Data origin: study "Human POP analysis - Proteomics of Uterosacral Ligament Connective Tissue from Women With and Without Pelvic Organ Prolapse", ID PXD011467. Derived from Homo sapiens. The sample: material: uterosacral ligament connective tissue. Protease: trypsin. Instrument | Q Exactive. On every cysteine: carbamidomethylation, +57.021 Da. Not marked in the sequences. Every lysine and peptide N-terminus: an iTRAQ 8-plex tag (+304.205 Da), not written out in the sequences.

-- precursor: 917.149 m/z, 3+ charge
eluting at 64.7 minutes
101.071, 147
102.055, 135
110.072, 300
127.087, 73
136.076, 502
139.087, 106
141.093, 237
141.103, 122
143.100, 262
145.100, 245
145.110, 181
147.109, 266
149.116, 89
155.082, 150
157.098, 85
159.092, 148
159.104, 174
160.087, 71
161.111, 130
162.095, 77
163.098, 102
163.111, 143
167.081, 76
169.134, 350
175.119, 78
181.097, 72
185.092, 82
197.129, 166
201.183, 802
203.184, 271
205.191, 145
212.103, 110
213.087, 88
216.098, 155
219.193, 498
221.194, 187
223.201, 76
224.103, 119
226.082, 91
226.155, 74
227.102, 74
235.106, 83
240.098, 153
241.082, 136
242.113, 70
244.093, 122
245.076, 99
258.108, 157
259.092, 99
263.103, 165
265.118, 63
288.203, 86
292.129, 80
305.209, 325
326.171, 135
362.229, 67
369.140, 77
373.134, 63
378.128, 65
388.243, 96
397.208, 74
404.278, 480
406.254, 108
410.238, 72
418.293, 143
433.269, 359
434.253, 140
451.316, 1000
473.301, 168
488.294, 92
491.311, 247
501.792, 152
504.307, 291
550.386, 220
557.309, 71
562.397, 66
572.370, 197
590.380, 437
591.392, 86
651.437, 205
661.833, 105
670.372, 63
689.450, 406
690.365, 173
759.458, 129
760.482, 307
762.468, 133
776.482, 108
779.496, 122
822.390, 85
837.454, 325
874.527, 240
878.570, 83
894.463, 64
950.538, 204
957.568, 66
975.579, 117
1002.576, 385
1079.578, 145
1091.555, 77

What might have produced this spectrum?
QAWFIENEEQEYVQTVK 0.99

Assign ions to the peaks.
101.071 imm. Q | 102.055 imm. E | 136.076 imm. Y | 159.092 imm. W | 305.209 intact tag | 373.134 int ENE | 433.269 b(1) | 451.316 y(1) | 504.307 b(2) | 550.386 y(2) | 651.437 y(3) | 762.468 y(4)-NH3 | 779.496 y(4) | 837.454 b(4) | 878.570 y(5) | 950.538 b(5) | 1079.578 b(6)

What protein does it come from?
Annexin A1 (ANXA1, P04083), residues 10 to 26.